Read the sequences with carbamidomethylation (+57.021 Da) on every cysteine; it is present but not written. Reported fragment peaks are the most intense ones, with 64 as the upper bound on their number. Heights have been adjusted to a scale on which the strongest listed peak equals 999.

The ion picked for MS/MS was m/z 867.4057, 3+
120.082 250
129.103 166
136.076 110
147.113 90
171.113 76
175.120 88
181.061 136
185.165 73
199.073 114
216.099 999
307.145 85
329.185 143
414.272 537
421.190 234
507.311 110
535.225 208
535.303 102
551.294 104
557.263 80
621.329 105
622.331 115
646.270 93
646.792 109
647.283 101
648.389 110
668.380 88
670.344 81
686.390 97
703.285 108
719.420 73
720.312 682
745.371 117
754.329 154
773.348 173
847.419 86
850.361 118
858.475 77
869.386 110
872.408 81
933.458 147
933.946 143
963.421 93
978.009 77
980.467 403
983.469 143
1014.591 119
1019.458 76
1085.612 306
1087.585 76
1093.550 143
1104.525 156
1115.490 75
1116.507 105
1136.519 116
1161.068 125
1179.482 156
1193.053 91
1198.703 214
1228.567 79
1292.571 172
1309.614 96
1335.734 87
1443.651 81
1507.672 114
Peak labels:
147.11,y1
307.15,y2
421.19,y4
535.23,y5
720.31,y7
980.47,y9
1093.55,y10
1309.61,y12
847.42,y15^2+
933.46,y17^2+
1136.52,y20^2+
1193.05,y21^2+
216.10,b2
329.19,b3
1507.67,b13
754.33,b13^2+
129.10,y1-H2O
646.27,y6-NH3
703.29,y7-NH3
850.36,y8-NH3
963.42,y9-NH3
1292.57,y12-NH3
646.79,y12-NH3^2+
199.07,b2-NH3
1443.65,b13-CH4SO
120.08,imm. F
Potential peptides:
#1 SQICM(+15.99)VGDRLDTDILFGQNGGCK (very strong, 99%)
Chemical formula: C106H174N32O38S3
Precursor mass error: +4.8 ppm
Share of listed intensity explained: 52%
Bond coverage: 12 of 22
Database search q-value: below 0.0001
Neutral mass: 2599.195 Da
Residues whose order the peaks leave open: S1-Q2, C4-V6, G7-D8, R9-D11, T12-D13, L15-F16, G17-Q18

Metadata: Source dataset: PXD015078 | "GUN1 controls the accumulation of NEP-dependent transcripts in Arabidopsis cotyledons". In terms of species, the sample is from Arabidopsis thaliana. Sample conditions: strain: Col-0; genotype: wild type; material: seedlings (cotyledons); treatment: none (no lincomycin); time: 6 days after sowing; extract: soluble protein fraction. Digest: trypsin. MS/MS acquired on Q Exactive.